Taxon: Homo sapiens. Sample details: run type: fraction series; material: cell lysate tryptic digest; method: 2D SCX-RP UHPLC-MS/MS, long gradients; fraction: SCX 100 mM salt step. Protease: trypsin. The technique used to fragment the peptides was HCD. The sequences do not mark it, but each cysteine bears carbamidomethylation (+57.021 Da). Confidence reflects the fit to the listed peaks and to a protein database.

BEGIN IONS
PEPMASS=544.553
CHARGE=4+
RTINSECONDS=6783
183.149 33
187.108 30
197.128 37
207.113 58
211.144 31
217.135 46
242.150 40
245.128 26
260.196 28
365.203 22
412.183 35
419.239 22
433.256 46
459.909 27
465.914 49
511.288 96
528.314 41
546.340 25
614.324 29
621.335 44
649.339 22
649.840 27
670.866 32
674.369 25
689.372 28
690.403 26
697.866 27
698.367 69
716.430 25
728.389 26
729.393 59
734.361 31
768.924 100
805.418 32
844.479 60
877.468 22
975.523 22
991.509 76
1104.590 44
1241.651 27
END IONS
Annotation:
- y2, 260.196
- internal PVVH, 433.256
- b5, 511.288
- internal PVVHI, 546.340
- y10^2, 621.335
- y11^2, 670.866
- y6, 690.403
- y13^2, 768.924
- y8, 991.509
- y9, 1104.590
- y10, 1241.651
Rank 1: DGKPLQPVVHIWDSETLLK
Estimated probability: 0.99
Alternative assignments: -
Modified residues: none; Theoretical neutral mass: 2174.1736 Da; Protein match: Echinoderm microtubule-associated protein-like 3 (EML3, Q32P44); Species: Homo sapiens